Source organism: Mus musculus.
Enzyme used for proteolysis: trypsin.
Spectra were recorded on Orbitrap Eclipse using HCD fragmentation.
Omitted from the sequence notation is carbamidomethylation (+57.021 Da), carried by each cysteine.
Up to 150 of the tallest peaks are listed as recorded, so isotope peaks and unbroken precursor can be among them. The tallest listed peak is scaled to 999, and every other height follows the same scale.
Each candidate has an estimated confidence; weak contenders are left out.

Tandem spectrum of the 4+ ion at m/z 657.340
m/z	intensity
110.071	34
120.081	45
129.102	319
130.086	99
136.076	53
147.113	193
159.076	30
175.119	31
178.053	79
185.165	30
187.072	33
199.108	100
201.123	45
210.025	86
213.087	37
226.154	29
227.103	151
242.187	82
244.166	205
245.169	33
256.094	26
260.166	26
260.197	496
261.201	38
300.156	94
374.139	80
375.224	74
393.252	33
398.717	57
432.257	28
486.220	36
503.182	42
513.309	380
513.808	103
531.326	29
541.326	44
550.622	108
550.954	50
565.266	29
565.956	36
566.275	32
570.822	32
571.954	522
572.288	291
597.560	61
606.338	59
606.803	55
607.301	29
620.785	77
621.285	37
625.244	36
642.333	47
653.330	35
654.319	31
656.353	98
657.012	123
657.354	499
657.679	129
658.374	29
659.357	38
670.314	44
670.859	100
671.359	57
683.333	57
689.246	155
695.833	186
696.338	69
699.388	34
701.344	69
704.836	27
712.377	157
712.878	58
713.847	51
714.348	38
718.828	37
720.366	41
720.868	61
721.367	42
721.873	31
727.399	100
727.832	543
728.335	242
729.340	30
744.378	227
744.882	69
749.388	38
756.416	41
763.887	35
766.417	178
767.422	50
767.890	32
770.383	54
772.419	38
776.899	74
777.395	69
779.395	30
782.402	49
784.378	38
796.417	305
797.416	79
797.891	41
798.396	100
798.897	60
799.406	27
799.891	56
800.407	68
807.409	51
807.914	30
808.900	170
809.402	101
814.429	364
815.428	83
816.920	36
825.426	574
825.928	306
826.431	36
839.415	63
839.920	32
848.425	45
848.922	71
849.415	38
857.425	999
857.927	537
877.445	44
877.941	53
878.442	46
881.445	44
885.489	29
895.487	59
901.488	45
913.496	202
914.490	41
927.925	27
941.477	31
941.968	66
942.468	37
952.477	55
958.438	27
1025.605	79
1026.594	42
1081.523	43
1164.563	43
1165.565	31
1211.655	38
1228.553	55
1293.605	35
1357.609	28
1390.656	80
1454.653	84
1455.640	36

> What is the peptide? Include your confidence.
1. LKGEIDASVPEM[Oxidation]EADLRGPQVDIK: 0.99

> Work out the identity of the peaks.
y15^2 857.425
y15-CH4SO^2 825.426
y15^2 M+1 857.927
y15^3 571.954
y2 260.197
y9^2 513.309
b8 814.429
y1-H2O 129.102
y15-CH4SO^2 M+1 825.928
b8-H2O 796.417
y15^3 M+1 572.288
y13^2 744.378
b9 913.496
y1 147.113
y14^2 808.900
y13-CH4SO^2 712.377
internal-PEM[Oxidation]EAD 689.246
internal-PE 227.103
y9^2 M+1 513.808
y14^2 M+1 809.402
internal-PE-CO 199.108
b7 727.399
y12^2 670.859
y1-NH3 130.086
internal-GEI 300.156
b8 M+1 815.428
b2 242.187
internal-PEM[Oxidation] 374.139
b8-H2O M+1 797.416
y9 1025.605
y14-CH4SO^2 776.899
y3 375.224
y15-H2O^2 M+1 848.922
y13^2 M+1 744.882
y14-CH4SO^2 M+1 777.395
y17-NH3^2 941.968
y11^2 606.338
b9-H2O 895.487
y13-CH4SO^2 M+1 712.878
b8-H2O^2 398.717
y12^2 M+1 671.359
y14-H2O^2 799.891
y15-H2O^2 848.425
b5 541.326
y21^2 1164.563
internal-PEM[Oxidation]E 503.182
y7 756.416
y11 1211.655
y2 M+1 261.201
y17-NH3^2 M+1 942.468
y15-CH4SO^2 M+2 826.431
internal-GE 187.072
y10^2 570.822
y17-H2O^2 941.477
internal-AS 159.076